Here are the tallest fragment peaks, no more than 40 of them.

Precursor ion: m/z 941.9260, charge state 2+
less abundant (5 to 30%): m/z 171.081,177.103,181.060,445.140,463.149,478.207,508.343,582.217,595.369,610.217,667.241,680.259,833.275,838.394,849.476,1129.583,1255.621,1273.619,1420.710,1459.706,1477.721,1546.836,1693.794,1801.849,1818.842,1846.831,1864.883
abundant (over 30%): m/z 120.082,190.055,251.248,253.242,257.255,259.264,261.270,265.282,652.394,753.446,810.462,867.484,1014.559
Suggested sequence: (+42.01)-M(+15.99)ESGFGSDFGGTGSGK(+304.21)
Chance of being right: 99%
Monoisotopic mass: 1881.8375 Da; Precursor mass error: -0.1 ppm; Explained intensity: 52%; Cleavages seen: 13 of 15; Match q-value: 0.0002; Source protein: Mitochondrial import inner membrane translocase subunit (Timm13, A0A3L7HHK7); Residues: 1-16; Organism: Cricetulus griseus; Observed mass: 1881.837 Da; Order taken from the database: E2-S3, G15-K16
What each peak is: 190.055 [b(1)], 120.082 [immonium F], 867.484 [y(7)], 652.394 [y(4)], 810.462 [y(6)], 753.446 [y(5)], 1014.559 [y(8)], 463.149 [b(4)], 445.140 [b(4)-H2O], 508.343 [y(2)], 1129.583 [y(9)], 1693.794 [y(15)], 1477.721 [y(13)], 1459.706 [y(13)-H2O], 610.217 [b(5)], 595.369 [y(3)], 1420.710 [y(12)], 667.241 [b(6)], 1255.621 [y(11)-H2O], 1273.619 [y(11)], 838.394 [y(15)-H2O++], 849.476 [y(7)-H2O]

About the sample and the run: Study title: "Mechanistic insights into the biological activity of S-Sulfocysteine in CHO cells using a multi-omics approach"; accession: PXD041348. The specimen is from Cricetulus griseus. The sample: run type: fraction series; strain: CHO-K1 GS; material: cells; extract: tryptic peptides, high pH reversed-phase fraction; fraction: fraction 2. Digestion protease: trypsin. The experiment used timsTOF Pro as its mass spectrometer.